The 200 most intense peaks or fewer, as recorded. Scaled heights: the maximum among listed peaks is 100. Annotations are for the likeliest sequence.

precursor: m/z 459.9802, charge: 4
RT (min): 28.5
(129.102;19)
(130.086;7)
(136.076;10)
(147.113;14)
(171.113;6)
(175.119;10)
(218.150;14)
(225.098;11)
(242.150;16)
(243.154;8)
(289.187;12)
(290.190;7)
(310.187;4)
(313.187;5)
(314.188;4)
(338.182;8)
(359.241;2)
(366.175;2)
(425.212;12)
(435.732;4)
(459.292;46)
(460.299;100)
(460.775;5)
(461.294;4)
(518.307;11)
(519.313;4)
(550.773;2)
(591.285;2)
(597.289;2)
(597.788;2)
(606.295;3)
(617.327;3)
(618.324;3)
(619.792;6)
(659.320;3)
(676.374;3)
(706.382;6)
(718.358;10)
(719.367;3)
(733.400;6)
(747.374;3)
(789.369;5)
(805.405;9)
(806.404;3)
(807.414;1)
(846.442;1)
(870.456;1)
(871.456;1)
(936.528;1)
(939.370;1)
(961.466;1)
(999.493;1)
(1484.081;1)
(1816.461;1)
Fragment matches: y1 (175.119); y4 (518.307); y6 (733.400); y7 (870.456); y7^2 (435.732); y8 (999.493); y9^2 (550.773); b2 (225.098); b3 (338.182); b4 (425.212); y10-NH3^2 (606.295); b6-H2O (591.285); a3 (310.187); y4 isotope (519.313); y7 isotope (871.456)
Leading candidate: SHLSPSQTEHSQPFVR, 99%
Chemical formula: C79H121N25O26; Calculated monoisotopic mass: 1835.8915 Da; Precursor mass error: +0.1 ppm; Matched intensity: 19%; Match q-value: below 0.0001; Protein match: Protein cordon-bleu (Cobl, Q5NBX1); Neutral mass: 1835.892 Da

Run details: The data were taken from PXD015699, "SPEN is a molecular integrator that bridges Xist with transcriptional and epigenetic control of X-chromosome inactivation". Species of origin: Mus musculus. Conditions of this sample: material: nuclear extract; extract: GFP-trap immunoprecipitate. Protein cleavage by trypsin. Recorded with HCD fragmentation (instrument: Q Exactive HF-X).